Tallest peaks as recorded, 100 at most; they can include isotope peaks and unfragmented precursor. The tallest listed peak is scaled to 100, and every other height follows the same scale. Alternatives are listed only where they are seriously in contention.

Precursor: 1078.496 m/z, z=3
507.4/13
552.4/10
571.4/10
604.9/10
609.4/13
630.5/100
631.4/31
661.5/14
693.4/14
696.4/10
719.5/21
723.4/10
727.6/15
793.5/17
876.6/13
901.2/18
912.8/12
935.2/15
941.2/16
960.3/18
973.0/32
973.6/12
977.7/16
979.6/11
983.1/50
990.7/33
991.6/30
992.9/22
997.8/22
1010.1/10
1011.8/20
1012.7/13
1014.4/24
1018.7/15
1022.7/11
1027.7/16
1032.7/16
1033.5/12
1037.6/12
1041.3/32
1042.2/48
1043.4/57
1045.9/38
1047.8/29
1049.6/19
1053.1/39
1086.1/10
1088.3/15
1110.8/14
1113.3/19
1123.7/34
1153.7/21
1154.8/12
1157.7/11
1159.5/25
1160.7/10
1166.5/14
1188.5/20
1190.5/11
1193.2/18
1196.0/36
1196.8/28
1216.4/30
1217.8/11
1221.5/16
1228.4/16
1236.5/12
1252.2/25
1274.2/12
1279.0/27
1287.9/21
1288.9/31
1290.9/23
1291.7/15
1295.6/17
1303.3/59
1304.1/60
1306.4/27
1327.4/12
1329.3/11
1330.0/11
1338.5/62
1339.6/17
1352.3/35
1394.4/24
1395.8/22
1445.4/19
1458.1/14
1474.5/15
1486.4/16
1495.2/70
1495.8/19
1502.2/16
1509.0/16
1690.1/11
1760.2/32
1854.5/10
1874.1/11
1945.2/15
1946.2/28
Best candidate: ATDGTLTADAGETLRGHEFHYSSADPATDAR
Chance of being right: 90%
Formula: C135H205N41O52 | Explained intensity: 21% | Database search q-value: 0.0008 | Precursor neutral mass: 3232.466 Da
Labelled peaks:
m/z 630.5: y(6)
m/z 631.4: y(6) isotope
m/z 719.5: y(13) 2+
m/z 983.1: y(28) 3+
m/z 990.7: y(10)
m/z 1041.3: b(20) 2+
m/z 1153.7: y(11)
m/z 1154.8: y(11) isotope
m/z 1159.5: y(21) 2+
m/z 1166.5: b(22) 2+
m/z 1252.2: y(23) 2+
m/z 1287.9: y(24) 2+
m/z 1338.5: y(25) 2+
m/z 1445.4: y(27) 2+

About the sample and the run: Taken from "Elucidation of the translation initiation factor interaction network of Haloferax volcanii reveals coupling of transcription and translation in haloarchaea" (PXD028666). Sample source (organism): Haloferax volcanii. Sample conditions: material: cytoplasmic extract, nickel affinity eluate; extract: His6-tag co-affinity isolation, tryptic digest. Enzyme: trypsin. The instrument was LTQ Orbitrap Velos, and the fragmentation method was CID. MS2 resolution: low (0.5 m/z tolerance).